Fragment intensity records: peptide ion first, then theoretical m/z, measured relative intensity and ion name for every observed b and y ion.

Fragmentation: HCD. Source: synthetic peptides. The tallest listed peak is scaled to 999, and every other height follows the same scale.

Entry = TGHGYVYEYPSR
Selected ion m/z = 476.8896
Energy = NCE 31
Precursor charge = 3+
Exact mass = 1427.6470
# | mz | I(rel) | label
:--- | :--- | :--- | :---
1 | 159.076 | 186 | b2
2 | 175.119 | 958 | y1
3 | 180.106 | 206 | y3++
4 | 261.637 | 32 | y4++
5 | 262.151 | 170 | y2
6 | 296.135 | 144 | b3
7 | 359.204 | 999 | y3
8 | 389.680 | 12 | b7++
9 | 454.201 | 25 | b8++
10 | 457.224 | 33 | y7++
11 | 516.220 | 161 | b5
12 | 522.267 | 664 | y4
13 | 615.289 | 329 | b6
14 | 651.310 | 202 | y5
15 | 778.352 | 155 | b7
16 | 814.373 | 57 | y6
17 | 907.394 | 99 | b8
$$$$

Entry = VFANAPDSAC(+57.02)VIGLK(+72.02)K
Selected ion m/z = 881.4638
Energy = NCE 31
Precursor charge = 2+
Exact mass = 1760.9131
# | mz | I(rel) | label
:--- | :--- | :--- | :---
1 | 147.113 | 161 | y1
2 | 247.144 | 999 | b2
3 | 318.181 | 317 | b3
4 | 347.229 | 568 | y2
5 | 432.224 | 202 | b4
6 | 460.313 | 29 | y3
7 | 480.781 | 17 | y8++
8 | 503.261 | 349 | b5
9 | 517.334 | 780 | y4
10 | 630.419 | 435 | y5
11 | 729.487 | 140 | y6
12 | 831.930 | 21 | y15++
13 | 1132.509 | 5 | b11
14 | 1302.615 | 11 | b13
15 | 1662.852 | 4 | y15
$$$$

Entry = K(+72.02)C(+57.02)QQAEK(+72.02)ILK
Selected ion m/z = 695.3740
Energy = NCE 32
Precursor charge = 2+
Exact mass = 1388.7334
# | mz | I(rel) | label
:--- | :--- | :--- | :---
1 | 147.113 | 644 | y1
2 | 260.197 | 748 | y2
3 | 373.281 | 333 | y3
4 | 451.271 | 10 | y7++
5 | 515.301 | 58 | y8++
6 | 573.397 | 392 | y4
7 | 702.440 | 353 | y5
8 | 773.477 | 794 | y6
9 | 901.535 | 678 | y7
10 | 1029.594 | 999 | y8
11 | 1130.551 | 2 | b8
12 | 1189.625 | 3 | y9
$$$$

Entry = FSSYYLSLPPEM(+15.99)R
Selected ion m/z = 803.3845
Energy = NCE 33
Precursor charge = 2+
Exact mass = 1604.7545
# | mz | I(rel) | label
:--- | :--- | :--- | :---
1 | 175.119 | 75 | y1
2 | 235.108 | 69 | b2
3 | 322.140 | 28 | b3
4 | 322.154 | 58 | y2
5 | 451.197 | 13 | y3
6 | 485.203 | 20 | b4
7 | 548.250 | 53 | y4
8 | 645.302 | 999 | y5
9 | 648.266 | 23 | b5
10 | 758.387 | 130 | y6
11 | 761.350 | 6 | b6
12 | 845.419 | 359 | y7
13 | 848.383 | 8 | b7
14 | 958.503 | 208 | y8
15 | 1121.566 | 127 | y9
16 | 1284.615 | 18 | b11
17 | 1284.629 | 18 | y10
18 | 1371.661 | 15 | y11
19 | 1458.693 | 7 | y12
$$$$

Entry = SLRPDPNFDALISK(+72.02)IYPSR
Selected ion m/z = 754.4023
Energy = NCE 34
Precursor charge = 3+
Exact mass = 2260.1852
# | mz | I(rel) | label
:--- | :--- | :--- | :---
1 | 175.119 | 159 | y1
2 | 201.123 | 50 | b2
3 | 262.151 | 39 | y2
4 | 285.156 | 14 | b5++
5 | 318.179 | 35 | y5++
6 | 357.224 | 112 | b3
7 | 359.204 | 556 | y3
8 | 390.704 | 30 | b7++
9 | 418.237 | 30 | y6++
10 | 461.753 | 21 | y7++
11 | 464.238 | 51 | b8++
12 | 521.751 | 155 | b9++
13 | 522.267 | 691 | y4
14 | 557.270 | 208 | b10++
15 | 569.304 | 448 | b5
16 | 613.812 | 51 | b11++
17 | 635.351 | 529 | y5
18 | 666.357 | 33 | b6
19 | 780.400 | 209 | b7
20 | 835.467 | 227 | y6
21 | 922.499 | 999 | y7
22 | 927.468 | 46 | b8
23 | 1035.583 | 507 | y8
24 | 1042.495 | 336 | b9
25 | 1113.532 | 558 | b10
26 | 1148.667 | 104 | y9
27 | 1219.704 | 60 | y10
28 | 1226.616 | 397 | b11
29 | 1334.731 | 65 | y11
30 | 1339.700 | 76 | b12
31 | 1426.733 | 131 | b13
32 | 1626.849 | 31 | b14
$$$$

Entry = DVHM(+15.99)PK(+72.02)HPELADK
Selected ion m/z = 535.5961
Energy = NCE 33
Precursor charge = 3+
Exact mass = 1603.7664
# | mz | I(rel) | label
:--- | :--- | :--- | :---
1 | 147.113 | 426 | y1
2 | 215.103 | 62 | b2
3 | 262.140 | 205 | y2
4 | 333.177 | 162 | y3
5 | 336.682 | 568 | y6++
6 | 352.162 | 589 | b3
7 | 405.211 | 64 | y7++
8 | 446.261 | 242 | y4
9 | 467.216 | 109 | b7++
10 | 499.197 | 269 | b4
11 | 505.269 | 46 | y8++
12 | 553.796 | 398 | y9++
13 | 575.304 | 154 | y5
14 | 580.264 | 127 | b9++
15 | 627.313 | 209 | y10++
16 | 636.806 | 65 | b10++
17 | 672.356 | 999 | y6
18 | 695.843 | 132 | y11++
19 | 729.838 | 79 | b12++
20 | 796.366 | 164 | b6
21 | 809.415 | 175 | y7
22 | 933.425 | 88 | b7
23 | 1009.531 | 51 | y8
24 | 1106.584 | 203 | y9
25 | 1253.620 | 12 | y10
$$$$

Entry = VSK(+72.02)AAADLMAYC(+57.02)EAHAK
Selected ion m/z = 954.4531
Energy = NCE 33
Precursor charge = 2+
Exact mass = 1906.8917
# | mz | I(rel) | label
:--- | :--- | :--- | :---
1 | 147.113 | 255 | y1
2 | 187.108 | 130 | b2
3 | 218.150 | 407 | y2
4 | 355.209 | 999 | y3
5 | 387.224 | 662 | b3
6 | 426.246 | 829 | y4
7 | 458.261 | 615 | b4
8 | 529.298 | 215 | b5
9 | 555.289 | 262 | y5
10 | 600.335 | 140 | b6
11 | 828.446 | 132 | b8
$$$$

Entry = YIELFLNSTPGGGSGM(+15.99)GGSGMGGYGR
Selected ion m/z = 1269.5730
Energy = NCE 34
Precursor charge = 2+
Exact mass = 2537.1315
# | mz | I(rel) | label
:--- | :--- | :--- | :---
1 | 175.119 | 420 | y1
2 | 232.140 | 218 | y2
3 | 277.155 | 501 | b2
4 | 406.197 | 999 | b3
5 | 509.247 | 241 | y5
6 | 697.309 | 199 | y7
7 | 1457.590 | 260 | y17
$$$$

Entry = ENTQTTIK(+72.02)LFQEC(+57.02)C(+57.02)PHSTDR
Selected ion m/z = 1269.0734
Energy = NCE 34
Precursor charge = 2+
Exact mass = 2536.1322
# | mz | I(rel) | label
:--- | :--- | :--- | :---
1 | 175.119 | 581 | y1
2 | 244.093 | 222 | b2
3 | 290.146 | 113 | y2
4 | 345.140 | 157 | b3
5 | 391.194 | 336 | y3
6 | 473.199 | 112 | b4
7 | 478.226 | 470 | y4
8 | 574.247 | 103 | b5
9 | 615.284 | 116 | y5
10 | 712.337 | 999 | y6
$$$$